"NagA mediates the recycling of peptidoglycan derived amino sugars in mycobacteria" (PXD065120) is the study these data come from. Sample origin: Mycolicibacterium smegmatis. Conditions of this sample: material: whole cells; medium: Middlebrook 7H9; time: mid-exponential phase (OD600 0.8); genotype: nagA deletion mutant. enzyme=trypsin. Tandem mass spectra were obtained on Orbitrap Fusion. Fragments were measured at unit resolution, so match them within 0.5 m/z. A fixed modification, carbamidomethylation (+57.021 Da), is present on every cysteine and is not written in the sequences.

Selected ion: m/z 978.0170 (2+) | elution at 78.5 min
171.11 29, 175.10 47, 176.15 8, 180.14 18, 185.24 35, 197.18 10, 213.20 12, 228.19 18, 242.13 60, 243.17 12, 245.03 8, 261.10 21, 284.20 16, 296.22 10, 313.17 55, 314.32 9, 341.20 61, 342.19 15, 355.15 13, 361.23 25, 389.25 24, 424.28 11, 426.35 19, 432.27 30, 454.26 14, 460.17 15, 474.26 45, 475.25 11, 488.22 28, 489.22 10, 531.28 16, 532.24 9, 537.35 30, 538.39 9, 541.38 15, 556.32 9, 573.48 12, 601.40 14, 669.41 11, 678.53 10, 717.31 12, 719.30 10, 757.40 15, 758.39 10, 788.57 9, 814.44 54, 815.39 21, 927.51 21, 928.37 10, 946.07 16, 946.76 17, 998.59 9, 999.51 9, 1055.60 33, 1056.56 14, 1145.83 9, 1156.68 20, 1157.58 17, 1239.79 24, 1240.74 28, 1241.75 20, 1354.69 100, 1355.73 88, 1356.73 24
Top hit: LGAVIM(ox)PTTGALGPADLADR 99%
Chemical formula: C84H143N23O28S; Calculated monoisotopic mass: 1954.0194 Da; Precursor mass error: +0.0 ppm; Matched intensity: 55%; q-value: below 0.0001; Organism: Mycolicibacterium smegmatis; Neutral mass: 1954.019 Da; Residues whose order the peaks leave open: L1-G2, P7-T8, P14-D16, A18-D19
Peak identities: y14 at 1354.69 | y14 13C at 1355.73 | b4 at 341.20 | b3 at 242.13 | a4 at 313.17 | y8 at 814.44 | y1 at 175.10 | y4 at 474.26 | y11 at 1055.60 | b2 at 171.11 | y3 at 361.23 | y8 13C at 815.39 | y9 at 927.51 | y12 at 1156.68 | a5 at 426.35 | y12 13C at 1157.58 | y7 at 757.40 | y11 13C at 1056.56 | b6 at 601.40 | b5 at 454.26 | y4 13C at 475.25 | y9 13C at 928.37 | y10 at 998.59